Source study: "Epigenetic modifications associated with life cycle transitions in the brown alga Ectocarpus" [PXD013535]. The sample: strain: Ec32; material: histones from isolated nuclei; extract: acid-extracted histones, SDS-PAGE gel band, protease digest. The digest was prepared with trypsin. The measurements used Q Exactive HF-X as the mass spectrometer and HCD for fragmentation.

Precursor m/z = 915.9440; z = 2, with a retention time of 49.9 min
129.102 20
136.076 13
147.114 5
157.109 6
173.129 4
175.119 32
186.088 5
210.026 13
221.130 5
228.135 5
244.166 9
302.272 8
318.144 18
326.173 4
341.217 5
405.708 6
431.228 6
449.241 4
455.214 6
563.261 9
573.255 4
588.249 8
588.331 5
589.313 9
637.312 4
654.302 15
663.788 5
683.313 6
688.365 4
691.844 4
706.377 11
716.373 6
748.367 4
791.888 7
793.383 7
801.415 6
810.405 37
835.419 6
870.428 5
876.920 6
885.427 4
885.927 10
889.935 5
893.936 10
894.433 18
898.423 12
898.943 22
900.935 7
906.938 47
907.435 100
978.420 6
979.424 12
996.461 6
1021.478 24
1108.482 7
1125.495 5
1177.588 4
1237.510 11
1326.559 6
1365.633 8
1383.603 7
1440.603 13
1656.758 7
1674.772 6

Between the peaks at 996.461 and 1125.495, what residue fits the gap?
The residue matching the gap of 129.034 is glutamate (E), residue mass 129.043.

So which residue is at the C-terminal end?
Arginine, R.

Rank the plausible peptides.
FTSIKEEADRFSAACR, firm, 99%

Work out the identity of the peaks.
157.109 y1-H2O | 175.119 y1 | 221.130 a2 | 318.144 b3-H2O | 431.228 b4-H2O | 449.241 b4 | 563.261 y10(2+) | 654.302 y6 | 683.313 y12-NH3(2+) | 688.365 b6-H2O | 706.377 b6 | 748.367 y13(2+) | 791.888 y14(2+) | 793.383 y7-NH3 | 810.405 y7 | 835.419 b7 | 906.938 precursor-H2O(2+) | 907.435 precursor-NH3(2+) | 979.424 y9-NH3 | 996.461 y9 | 1021.478 b9 | 1108.482 y10-NH3 | 1125.495 y10 | 1177.588 b10 | 1237.510 y11-NH3 | 1365.633 y12-NH3 | 1656.758 b15

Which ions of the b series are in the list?
b4, b6, b7, b9, b10 and b15.

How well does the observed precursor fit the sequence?
The theoretical m/z is 915.9438, which gives an error of +0.2 ppm.